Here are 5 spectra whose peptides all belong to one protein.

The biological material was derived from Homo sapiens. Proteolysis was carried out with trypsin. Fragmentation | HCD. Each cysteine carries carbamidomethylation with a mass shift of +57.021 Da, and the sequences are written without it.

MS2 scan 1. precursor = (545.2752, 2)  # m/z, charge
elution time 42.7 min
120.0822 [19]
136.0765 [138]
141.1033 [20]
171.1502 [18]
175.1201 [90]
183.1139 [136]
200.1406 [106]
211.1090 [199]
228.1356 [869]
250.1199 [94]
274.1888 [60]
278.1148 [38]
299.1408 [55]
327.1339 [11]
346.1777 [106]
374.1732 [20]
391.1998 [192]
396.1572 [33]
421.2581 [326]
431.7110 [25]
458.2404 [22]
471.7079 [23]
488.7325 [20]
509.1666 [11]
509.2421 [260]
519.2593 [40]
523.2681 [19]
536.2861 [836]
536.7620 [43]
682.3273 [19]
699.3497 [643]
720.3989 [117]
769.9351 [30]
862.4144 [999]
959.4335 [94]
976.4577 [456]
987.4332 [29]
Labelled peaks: 175.1201: y1 | 274.1888: y2 | 421.2581: y3 | 536.2861: y4 | 699.3497: y5 | 862.4144: y6 | 431.7110: y6 2+ | 976.4577: y7 | 488.7325: y7 2+ | 228.1356: b2 | 391.1998: b3 | 519.2593: y4-NH3 | 682.3273: y5-NH3 | 959.4335: y7-NH3 | 211.1090: b2-NH3 | 374.1732: b3-NH3 | 200.1406: a2 | 536.7620: precursor-NH3 2+ | 250.1199: int(NY-CO) | 278.1148: int(NY) | 299.1408: int(YY-CO) | 327.1339: int(YY) | 120.0822: F immonium | 136.0765: Y immonium
Possible sequences:
1. INYYN[Deamidated]FVR | 0.99

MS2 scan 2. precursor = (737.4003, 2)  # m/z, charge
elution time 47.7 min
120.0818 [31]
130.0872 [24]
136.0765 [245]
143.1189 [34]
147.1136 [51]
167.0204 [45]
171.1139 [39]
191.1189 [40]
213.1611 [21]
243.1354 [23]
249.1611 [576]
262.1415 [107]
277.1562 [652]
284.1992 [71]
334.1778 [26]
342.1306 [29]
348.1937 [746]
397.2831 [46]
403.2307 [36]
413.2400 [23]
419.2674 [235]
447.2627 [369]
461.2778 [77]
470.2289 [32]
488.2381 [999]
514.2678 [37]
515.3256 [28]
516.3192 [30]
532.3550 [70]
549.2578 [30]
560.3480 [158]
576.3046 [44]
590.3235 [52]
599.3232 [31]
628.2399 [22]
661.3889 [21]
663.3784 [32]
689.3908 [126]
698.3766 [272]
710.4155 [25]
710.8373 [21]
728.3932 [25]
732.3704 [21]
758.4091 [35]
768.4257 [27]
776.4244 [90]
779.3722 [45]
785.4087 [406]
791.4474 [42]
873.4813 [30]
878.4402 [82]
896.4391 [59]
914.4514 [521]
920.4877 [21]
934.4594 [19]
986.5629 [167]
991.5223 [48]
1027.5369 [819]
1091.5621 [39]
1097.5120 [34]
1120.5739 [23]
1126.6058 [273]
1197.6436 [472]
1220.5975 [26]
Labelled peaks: 147.1136: y1 | 262.1415: y2 | 488.2381: y4 | 698.3766: y6 | 785.4087: y7 | 914.4514: y8 | 1027.5369: y9 | 514.2678: y9 2+ | 1126.6058: y10 | 1197.6436: y11 | 599.3232: y11 2+ | 277.1562: b2 | 348.1937: b3 | 447.2627: b4 | 560.3480: b5 | 689.3908: b6 | 776.4244: b7 | 873.4813: b8 | 986.5629: b9 | 130.0872: y1-NH3 | 470.2289: y4-H2O | 896.4391: y8-H2O | 590.3235: y11-H2O 2+ | 758.4091: b7-H2O | 249.1611: a2 | 419.2674: a4 | 532.3550: a5 | 728.3932: precursor-H2O 2+ | 143.1189: int(AV-CO) | 171.1139: int(AV) | 213.1611: int(VL) | 243.1354: int(LE) | 284.1992: int(LAV) | 342.1306: int(PED) | 397.2831: int(LAVL) | 413.2400: int(AVLE) | 136.0765: Y immonium
Possible sequences:
1. YLAVLESPIPEDK | 0.99

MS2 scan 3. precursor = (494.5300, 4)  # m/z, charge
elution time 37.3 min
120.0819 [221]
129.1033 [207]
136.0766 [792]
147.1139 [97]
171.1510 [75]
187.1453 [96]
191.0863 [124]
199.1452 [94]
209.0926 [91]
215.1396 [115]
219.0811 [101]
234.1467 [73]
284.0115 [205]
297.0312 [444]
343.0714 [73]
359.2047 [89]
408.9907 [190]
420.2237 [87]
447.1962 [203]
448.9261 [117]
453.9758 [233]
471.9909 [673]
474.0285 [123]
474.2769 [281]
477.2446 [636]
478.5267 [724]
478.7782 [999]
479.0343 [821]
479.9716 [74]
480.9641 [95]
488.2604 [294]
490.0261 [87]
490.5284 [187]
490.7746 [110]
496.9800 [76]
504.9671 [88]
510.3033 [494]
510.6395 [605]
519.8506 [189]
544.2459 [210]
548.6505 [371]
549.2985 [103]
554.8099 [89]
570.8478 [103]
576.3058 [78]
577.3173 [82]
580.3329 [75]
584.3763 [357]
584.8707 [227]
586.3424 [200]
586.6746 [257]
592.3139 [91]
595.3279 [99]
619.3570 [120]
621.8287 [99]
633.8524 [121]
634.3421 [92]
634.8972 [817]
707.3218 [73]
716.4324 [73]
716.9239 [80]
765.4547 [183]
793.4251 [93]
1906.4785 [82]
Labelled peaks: 147.1139: y1 | 519.8506: y8 2+ | 584.3763: y9 2+ | 634.8972: y10 2+ | 716.4324: y11 2+ | 510.3033: y12 3+ | 548.6505: y13 3+ | 586.3424: y14 3+ | 219.0811: b2 | 447.1962: b4 | 544.2459: b5 | 707.3218: b6 | 488.2604: b12 3+ | 129.1033: y1-H2O | 191.0863: a2 | 478.5267: precursor-CH4SO 4+ | 490.0261: precursor-H2O 4+ | 136.0766: Y immonium | 478.7782: precursor-CH4SO 4+ 13C | 510.6395: y12 3+ 13C | 586.6746: y14 3+ 13C
Possible sequences:
1. M[Oxidation]ALDPYTELRKQPLRK | 0.99

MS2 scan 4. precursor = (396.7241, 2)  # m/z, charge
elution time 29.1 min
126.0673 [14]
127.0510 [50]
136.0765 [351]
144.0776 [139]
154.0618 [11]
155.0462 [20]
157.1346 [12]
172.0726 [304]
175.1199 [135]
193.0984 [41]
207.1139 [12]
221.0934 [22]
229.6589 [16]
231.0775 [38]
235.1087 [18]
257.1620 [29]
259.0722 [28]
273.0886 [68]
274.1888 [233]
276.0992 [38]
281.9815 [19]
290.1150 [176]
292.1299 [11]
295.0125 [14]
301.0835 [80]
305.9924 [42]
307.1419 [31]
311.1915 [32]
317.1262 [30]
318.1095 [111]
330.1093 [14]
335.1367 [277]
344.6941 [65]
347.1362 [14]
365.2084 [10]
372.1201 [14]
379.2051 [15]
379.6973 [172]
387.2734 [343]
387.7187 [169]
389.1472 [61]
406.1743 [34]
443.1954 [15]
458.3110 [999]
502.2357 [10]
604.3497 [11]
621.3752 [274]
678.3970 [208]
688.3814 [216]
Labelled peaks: 175.1199: y1 | 274.1888: y2 | 387.2734: y3 | 458.3110: y4 | 229.6589: y4 2+ | 621.3752: y5 | 311.1915: y5 2+ | 678.3970: y6 | 172.0726: b2 | 335.1367: b3 | 406.1743: b4 | 257.1620: y2-NH3 | 604.3497: y5-NH3 | 154.0618: b2-H2O | 155.0462: b2-NH3 | 317.1262: b3-H2O | 318.1095: b3-NH3 | 389.1472: b4-NH3 | 502.2357: b5-NH3 | 144.0776: a2 | 307.1419: a3 | 387.7187: precursor-H2O 2+ | 193.0984: int(GY-CO) | 207.1139: int(YA-CO) | 221.0934: int(GY) | 235.1087: int(YA) | 292.1299: int(GYA) | 136.0765: Y immonium
Possible sequences:
1. NGYAIVR | 0.99

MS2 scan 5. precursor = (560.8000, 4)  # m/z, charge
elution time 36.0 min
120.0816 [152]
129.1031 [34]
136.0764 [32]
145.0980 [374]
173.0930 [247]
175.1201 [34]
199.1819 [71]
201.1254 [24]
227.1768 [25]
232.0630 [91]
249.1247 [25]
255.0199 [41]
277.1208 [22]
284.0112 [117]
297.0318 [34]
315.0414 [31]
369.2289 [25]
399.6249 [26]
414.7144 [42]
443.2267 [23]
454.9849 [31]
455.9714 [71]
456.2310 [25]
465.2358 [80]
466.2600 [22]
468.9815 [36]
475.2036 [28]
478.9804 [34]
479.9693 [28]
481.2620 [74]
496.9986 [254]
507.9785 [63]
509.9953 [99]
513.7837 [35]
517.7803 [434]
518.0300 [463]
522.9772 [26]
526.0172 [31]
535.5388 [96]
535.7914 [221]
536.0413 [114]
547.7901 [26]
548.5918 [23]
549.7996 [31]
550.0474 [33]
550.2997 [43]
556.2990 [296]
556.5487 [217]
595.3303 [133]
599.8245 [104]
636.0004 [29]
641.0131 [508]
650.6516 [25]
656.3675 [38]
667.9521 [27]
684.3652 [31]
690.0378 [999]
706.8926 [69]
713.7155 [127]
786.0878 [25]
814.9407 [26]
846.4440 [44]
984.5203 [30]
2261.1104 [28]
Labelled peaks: 175.1201: y1 | 599.8245: y10 2+ | 656.3675: y11 2+ | 706.8926: y12 2+ | 595.3303: y15 3+ | 641.0131: y16 3+ | 690.0378: y17 3+ | 517.7803: y17 4+ | 713.7155: y18 3+ | 535.5388: y18 4+ | 173.0930: b2 | 414.7144: b7 2+ | 465.2358: b8 2+ | 466.2600: y8-NH3 2+ | 547.7901: y9-NH3 2+ | 456.2310: b8-H2O 2+ | 145.0980: a2 | 556.5487: precursor-NH3 4+ | 201.1254: int(LS) | 120.0816: F immonium | 136.0764: Y immonium | 518.0300: y17 4+ 13C | 535.7914: y18 4+ 13C | 536.0413: y18 4+ 13C2
Possible sequences:
1. TAFHRSQTLSYRNGYAIVR | 0.99

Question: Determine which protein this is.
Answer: EF-hand domain-containing protein 1 (EFHC1, Q5JVL4).

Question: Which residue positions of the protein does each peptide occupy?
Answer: TAFHRSQTLSYRNGYAIVR (23-41), NGYAIVR (35-41), MALDPYTELRKQPLRK (207-222), YLAVLESPIPEDK (422-434), INYYNFVR (629-636).

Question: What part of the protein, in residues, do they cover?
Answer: The covered part amounts to 56 of 640 residues (9%).